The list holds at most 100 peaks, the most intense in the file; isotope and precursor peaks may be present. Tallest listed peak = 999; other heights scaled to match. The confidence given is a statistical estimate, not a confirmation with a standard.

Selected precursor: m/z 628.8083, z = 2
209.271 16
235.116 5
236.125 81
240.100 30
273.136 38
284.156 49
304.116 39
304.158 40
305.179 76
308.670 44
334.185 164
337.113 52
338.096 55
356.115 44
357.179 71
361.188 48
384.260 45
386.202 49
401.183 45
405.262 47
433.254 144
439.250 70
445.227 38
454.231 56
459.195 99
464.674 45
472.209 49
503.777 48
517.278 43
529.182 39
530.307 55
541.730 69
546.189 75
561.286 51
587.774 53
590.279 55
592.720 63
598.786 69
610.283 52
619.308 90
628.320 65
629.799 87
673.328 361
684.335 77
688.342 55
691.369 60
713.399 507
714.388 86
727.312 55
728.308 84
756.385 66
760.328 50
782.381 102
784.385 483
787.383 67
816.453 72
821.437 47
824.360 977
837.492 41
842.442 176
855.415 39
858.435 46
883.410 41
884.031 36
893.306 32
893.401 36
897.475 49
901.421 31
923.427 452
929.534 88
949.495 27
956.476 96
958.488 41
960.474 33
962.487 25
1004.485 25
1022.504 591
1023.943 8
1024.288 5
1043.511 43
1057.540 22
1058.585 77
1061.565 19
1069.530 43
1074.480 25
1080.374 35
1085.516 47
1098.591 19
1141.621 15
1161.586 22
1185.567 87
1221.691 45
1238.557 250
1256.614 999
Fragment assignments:
| m/z | ion |
|---|---|
| 235.116 | b2 |
| 305.179 | y3 |
| 334.185 | b3 |
| 405.262 | a4 |
| 433.254 | b4 |
| 530.307 | b5 |
| 727.312 | y6 |
| 824.360 | y7 |
| 923.427 | y8 |
| 1004.485 | y9-H2O |
| 1022.504 | y9 |
| 1256.614 | prec |
Likeliest peptide: (+26)-AHVVPC(cam)FDASK - 80%
Neutral mass: 1255.602 Da

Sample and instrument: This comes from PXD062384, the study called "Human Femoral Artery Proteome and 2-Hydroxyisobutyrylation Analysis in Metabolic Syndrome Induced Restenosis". Species sampled: Homo sapiens. For digestion, trypsin was used. The mass spectrometer was timsTOF Pro. Where isotope peaks gave a fragment's charge, it was converted to its singly charged m/z.